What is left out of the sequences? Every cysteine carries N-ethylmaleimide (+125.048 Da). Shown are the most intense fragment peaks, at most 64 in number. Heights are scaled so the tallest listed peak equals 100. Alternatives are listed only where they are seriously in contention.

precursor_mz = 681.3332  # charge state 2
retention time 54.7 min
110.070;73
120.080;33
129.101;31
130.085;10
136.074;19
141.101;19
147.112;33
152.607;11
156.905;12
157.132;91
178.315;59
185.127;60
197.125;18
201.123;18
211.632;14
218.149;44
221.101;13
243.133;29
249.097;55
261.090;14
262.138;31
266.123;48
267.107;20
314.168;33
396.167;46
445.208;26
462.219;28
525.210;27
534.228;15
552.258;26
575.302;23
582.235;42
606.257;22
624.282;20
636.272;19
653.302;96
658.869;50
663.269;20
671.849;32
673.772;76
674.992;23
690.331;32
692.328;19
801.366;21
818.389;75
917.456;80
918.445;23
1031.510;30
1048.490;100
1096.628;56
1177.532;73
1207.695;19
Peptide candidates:
* ALEMVQDIAEDK (0.99)
Mods: none
Formula: C57H96N14O22S
Precursor mass error: -1.9 ppm
Bond coverage: 9 of 11
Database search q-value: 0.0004
Observed mass: 1360.652 Da
Residues the ladder does not order: A1-L2, A9-E10
Fragment ions:
147.112	y(1)
262.138	y(2)
462.219	y(4)
575.302	y(5)
690.331	y(6)
818.389	y(7)
917.456	y(8)
1048.490	y(9)
1177.532	y(10)
185.127	b(2)
314.168	b(3)
445.208	b(4)
129.101	y(1)-H2O
130.085	y(1)-NH3
801.366	y(7)-NH3
157.132	a(2)

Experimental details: Species in the dataset: Yarrowia lipolytica and Rhodotorula toruloides. Cleaved with trypsin. Note that fragmentation was by HCD.